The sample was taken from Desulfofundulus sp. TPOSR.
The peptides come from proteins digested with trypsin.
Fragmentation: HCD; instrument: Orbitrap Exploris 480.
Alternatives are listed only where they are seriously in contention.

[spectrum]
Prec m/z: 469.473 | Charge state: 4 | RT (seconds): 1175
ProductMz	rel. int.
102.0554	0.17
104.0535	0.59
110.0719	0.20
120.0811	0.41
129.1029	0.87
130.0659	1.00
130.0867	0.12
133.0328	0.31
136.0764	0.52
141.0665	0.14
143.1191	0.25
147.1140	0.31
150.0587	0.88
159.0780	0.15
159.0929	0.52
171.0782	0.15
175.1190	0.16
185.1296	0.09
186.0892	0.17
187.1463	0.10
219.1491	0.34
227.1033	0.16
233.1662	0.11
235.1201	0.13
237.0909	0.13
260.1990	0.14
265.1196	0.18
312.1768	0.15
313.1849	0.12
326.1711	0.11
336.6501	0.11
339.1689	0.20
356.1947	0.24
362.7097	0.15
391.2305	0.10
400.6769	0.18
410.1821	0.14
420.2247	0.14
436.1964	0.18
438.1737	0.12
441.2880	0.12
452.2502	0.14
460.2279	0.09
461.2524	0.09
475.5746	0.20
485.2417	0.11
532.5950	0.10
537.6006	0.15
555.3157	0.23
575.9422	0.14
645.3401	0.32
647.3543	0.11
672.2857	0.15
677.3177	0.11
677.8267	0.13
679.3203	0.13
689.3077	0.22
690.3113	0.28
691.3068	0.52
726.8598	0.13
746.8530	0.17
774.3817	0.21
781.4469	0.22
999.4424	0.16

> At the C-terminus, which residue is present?
Methionine [M].

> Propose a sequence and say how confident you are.
  GENHPHQAQKPEVWSM (confidence 0.99)

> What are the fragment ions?
150.0587 y1, 104.0535 M immonium, 159.0929 W immonium, 110.0719 H immonium, 436.1964 b8 2+, 400.6769 b7 2+, 102.0554 E immonium, 999.4424 b9, 672.2857 b6, 159.0780 a2, 575.9422 b15 3+, 410.1821 a4, 237.0909 y2, 726.8598 b13 2+, 438.1737 b4, 677.3177 b12 2+, 326.1711 int PEV, 336.6501 b6 2+

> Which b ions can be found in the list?
b4, b6, b7, b8, b9, b12, b13 and b15.

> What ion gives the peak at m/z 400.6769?
mz=400.6769; ion=b7 2+; description=the first 7 residues (GENHPHQ), charge 2+

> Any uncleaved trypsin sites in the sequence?
Zero.